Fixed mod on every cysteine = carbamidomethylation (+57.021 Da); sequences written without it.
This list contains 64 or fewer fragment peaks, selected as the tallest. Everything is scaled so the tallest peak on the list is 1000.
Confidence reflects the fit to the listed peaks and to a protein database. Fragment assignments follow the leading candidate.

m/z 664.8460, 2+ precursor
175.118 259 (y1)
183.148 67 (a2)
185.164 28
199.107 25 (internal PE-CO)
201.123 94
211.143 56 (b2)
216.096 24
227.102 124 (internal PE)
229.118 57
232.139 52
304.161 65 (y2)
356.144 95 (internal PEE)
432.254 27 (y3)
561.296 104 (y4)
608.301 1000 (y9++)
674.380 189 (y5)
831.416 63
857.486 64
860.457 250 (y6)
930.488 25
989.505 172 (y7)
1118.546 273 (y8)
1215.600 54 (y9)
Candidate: LPEEWLEKER - very high, 99%
Chemical formula: C60H93N15O19
Matched intensity: 87%
Bond coverage: 9 of 9
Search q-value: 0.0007

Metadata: The proteins were cleaved with trypsin. The experiment used Q Exactive HF as its mass spectrometer.